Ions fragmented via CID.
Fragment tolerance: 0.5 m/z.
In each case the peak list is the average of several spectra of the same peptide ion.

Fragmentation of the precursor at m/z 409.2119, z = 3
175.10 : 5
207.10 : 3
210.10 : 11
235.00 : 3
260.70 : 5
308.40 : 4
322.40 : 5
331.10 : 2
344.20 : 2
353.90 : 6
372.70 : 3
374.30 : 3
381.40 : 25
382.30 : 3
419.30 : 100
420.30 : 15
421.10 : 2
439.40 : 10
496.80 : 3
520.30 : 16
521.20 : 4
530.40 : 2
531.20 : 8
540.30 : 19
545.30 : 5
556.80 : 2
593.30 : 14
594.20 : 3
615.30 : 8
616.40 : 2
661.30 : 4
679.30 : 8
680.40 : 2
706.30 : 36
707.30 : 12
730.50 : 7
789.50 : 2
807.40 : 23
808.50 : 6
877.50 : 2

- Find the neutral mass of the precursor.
  Multiplying (m/z − 1.00728) by 3 gives a neutral mass of 1224.614 Da.

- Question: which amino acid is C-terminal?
  It is arginine (R).

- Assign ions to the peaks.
  175.10 (y1 +R) | 419.30 (y3 +PF) | 210.10 (y3(2+)) | 520.30 (y4 +T) | 260.70 (y4(2+)) | 331.10 (b3 +KSD) | 593.30 (b5 +FD) | 706.30 (b6 +L) | 353.90 (b6(2+)) | 807.40 (b7 +T) | 439.40 (y7-H2O(2+)) | 496.80 (y8-H2O(2+)) | 540.30 (y9-H2O(2+)) | 420.30 (y3 13C) | 521.20 (y4 13C) | 594.20 (b5 13C) | 707.30 (b6 13C) | 808.50 (b7 13C)

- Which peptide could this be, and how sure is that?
  KSDFDLTPFR 0.99

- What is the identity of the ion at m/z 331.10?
  m/z 331.10: b3, the first 3 residues (KSD), charge 1+.

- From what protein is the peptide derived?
  N-methyl-L-tryptophan oxidase (solA, P40874), residues 358 to 367.

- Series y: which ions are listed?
  y1, y3 and y4.